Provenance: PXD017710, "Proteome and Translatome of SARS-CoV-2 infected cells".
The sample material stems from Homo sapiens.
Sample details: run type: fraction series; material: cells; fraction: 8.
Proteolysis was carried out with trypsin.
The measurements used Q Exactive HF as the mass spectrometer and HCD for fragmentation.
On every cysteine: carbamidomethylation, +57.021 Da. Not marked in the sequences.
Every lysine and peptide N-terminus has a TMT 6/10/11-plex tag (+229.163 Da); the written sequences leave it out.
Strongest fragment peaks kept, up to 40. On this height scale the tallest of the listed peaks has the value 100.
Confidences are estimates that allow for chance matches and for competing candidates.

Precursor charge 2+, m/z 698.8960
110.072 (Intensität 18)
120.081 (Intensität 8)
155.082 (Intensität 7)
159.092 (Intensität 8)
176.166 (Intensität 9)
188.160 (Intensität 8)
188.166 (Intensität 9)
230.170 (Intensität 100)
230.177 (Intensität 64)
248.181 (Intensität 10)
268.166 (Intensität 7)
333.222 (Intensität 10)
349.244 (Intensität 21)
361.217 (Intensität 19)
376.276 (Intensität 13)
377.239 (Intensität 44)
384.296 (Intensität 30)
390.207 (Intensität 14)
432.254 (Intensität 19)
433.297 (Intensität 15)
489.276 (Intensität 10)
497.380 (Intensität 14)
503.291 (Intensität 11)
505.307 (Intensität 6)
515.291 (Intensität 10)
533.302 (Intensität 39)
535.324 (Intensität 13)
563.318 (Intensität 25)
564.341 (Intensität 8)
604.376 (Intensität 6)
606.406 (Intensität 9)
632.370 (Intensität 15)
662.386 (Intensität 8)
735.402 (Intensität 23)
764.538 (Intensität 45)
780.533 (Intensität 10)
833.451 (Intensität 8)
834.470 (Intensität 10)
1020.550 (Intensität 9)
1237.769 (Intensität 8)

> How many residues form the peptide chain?
It contains 8 residues.

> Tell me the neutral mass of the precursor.
Result 1395.777 Da; calc: (m/z − 1.00728) × 2.

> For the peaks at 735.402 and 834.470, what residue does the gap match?
The observed gap, 99.068, agrees with the residue mass of valine (V), 99.068.

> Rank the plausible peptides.
FWVGNMGK
Est. probability: 99%

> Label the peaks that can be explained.
ion	m/z
imm(F)	120.081
imm(W)	159.092
cleaved tag	230.170
a1	349.244
y1	376.276
b1	377.239
y2	433.297
a2	535.324
b2	563.318
y3	564.341
b3	662.386
y5	735.402
b5	833.451
y6	834.470
y7	1020.550

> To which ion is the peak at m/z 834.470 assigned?
The ion y6 accounts for m/z 834.470: the last 6 residues (VGNMGK), charge 1+.

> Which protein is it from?
Peroxisomal acyl-coenzyme A oxidase 3 (ACOX3, O15254), residues 195 to 202.

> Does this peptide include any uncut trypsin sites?
No.